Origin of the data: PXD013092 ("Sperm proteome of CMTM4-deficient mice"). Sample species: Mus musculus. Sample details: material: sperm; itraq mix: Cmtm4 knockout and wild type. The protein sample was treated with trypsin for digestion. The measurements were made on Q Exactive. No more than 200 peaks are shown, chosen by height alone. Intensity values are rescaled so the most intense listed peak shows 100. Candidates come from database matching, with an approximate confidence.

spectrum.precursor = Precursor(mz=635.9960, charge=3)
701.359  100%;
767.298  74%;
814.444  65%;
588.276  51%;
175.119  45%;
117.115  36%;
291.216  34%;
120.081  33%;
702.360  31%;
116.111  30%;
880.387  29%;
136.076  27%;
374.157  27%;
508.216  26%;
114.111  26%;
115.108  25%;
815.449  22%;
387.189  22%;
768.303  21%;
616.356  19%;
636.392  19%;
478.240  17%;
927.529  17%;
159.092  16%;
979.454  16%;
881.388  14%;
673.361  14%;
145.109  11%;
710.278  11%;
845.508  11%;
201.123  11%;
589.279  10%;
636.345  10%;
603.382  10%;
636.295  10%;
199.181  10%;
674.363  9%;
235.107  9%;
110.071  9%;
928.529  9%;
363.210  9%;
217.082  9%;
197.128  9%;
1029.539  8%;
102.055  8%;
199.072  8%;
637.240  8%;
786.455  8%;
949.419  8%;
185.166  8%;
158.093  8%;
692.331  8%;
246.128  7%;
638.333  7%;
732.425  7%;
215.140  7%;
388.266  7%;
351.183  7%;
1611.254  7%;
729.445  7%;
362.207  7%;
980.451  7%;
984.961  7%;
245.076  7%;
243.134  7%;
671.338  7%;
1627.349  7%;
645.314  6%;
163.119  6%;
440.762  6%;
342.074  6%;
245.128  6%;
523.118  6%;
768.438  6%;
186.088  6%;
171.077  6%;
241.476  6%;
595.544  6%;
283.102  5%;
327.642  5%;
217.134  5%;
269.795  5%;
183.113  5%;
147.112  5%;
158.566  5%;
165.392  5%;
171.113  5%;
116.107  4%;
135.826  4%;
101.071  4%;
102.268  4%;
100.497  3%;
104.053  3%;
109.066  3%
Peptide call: [+144.1021]-AEENLLLVLGSDMSDR
Match confidence: 99%
Modified residues: an iTRAQ 4-plex tag on the N-terminus | Elemental formula: C77[13C]3H136N21[15N]O29S | Calculated monoisotopic mass: 1904.9635 Da | Precursor mass error: +1.4 ppm | Matched intensity: 55% | Protein match: Conserved oligomeric Golgi complex subunit 4 (Cog4, Q8R1U1) | Position in protein: 247-262 | Taxon: Mus musculus | Observed mass: 1904.966 Da | Residues the ladder does not order: A1-N4, S11-D12, M13-D15
Ion assignments: {"175.119": "y1", "508.216": "y4", "710.278": "y6", "767.298": "y7", "880.387": "y8", "979.454": "y9", "588.276": "b4", "701.359": "b5", "814.444": "b6", "927.529": "b7", "158.093": "y1-17", "673.361": "a5", "171.113": "internal LG", "102.055": "immonium E", "104.053": "immonium M", "145.109": "whole tag", "114.111": "reporter ion", "115.108": "reporter ion", "116.107": "reporter ion", "116.111": "reporter ion", "117.115": "reporter ion", "589.279": "b4+i", "674.363": "a5+i", "702.360": "b5+i", "768.303": "y7+i", "815.449": "b6+i", "881.388": "y8+i", "928.529": "b7+i", "980.451": "y9+i"}